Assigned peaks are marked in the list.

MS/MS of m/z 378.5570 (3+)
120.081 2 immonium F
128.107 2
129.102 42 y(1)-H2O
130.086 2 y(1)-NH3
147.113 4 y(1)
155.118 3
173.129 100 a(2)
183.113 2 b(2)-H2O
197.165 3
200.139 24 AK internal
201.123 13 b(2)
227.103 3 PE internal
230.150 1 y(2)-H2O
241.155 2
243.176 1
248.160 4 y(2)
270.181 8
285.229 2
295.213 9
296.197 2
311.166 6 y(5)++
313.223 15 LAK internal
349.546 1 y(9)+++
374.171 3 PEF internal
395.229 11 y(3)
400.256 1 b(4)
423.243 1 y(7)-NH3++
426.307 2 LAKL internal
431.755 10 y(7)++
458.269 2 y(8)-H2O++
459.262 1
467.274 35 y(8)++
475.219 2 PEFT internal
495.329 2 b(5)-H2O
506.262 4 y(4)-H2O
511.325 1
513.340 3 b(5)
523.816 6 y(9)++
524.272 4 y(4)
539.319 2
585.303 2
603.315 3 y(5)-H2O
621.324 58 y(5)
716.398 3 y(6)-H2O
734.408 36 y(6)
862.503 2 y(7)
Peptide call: SLAKLPEFTK (almost certain)
Formula: C53H88N12O15; Theoretical neutral mass: 1132.6492 Da; Error: -0.0 ppm; Matched intensity: 91%; Backbone bonds with an ion: 9 of 9; Neutral mass: 1132.649 Da

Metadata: The sample: run type: standard. Ions fragmented via HCD. Material: synthetic peptides.